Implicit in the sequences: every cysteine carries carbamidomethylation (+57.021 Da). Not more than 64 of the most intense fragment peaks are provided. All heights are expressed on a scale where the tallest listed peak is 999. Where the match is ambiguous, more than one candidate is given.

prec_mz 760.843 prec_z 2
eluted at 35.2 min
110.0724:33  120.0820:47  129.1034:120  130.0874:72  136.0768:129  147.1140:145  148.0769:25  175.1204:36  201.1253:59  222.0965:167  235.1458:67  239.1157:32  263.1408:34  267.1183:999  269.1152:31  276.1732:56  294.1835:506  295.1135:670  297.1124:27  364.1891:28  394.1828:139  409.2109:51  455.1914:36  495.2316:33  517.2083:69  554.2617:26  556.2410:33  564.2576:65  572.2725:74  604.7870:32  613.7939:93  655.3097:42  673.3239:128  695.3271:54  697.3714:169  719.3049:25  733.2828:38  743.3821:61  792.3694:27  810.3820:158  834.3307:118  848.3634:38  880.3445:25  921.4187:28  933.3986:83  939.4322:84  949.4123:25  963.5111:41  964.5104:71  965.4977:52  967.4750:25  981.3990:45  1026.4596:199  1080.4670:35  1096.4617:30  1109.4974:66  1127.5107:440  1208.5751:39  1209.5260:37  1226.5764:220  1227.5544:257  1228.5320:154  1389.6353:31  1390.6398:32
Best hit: MYVTSEHTYDFK, probability 99%
Mods: none
Elemental formula: C69H97N15O22S
Calculated monoisotopic mass: 1519.6653 Da
Protein: Ribonucleoside-diphosphate reductase large subunit (RRM1, P23921)
Species: Homo sapiens
Measured neutral mass: 1519.671 Da
Peak annotations:
267.1183 a2
295.1135 b2
294.1835 y2
1127.5107 y9
1226.5764 y10
1026.4596 y8
810.3820 y6
147.1140 y1
394.1828 b3
136.0768 imm Y
673.3239 y5
129.1034 y1-H2O
613.7939 y10++
939.4322 y7
572.2725 y4
130.0874 y1-NH3
517.2083 internal-HTYD
235.1458 internal-YV-CO
1109.4974 y9-H2O
564.2576 y9++
201.1253 internal-VT
276.1732 y2-H2O
695.3271 y11++
409.2109 y3
120.0820 imm F
655.3097 y5-H2O
1208.5751 y10-H2O
848.3634 b7
455.1914 internal-TSEH
263.1408 internal-YV
495.2316 b4
110.0724 imm H
1390.6398 y11 13C
604.7870 y10-H2O++
239.1157 internal-HT
1389.6353 y11
364.1891 internal-YVT
921.4187 y7-H2O
792.3694 y6-H2O
554.2617 y4-H2O
949.4123 b8

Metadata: This one is from Homo sapiens. Ions fragmented via HCD.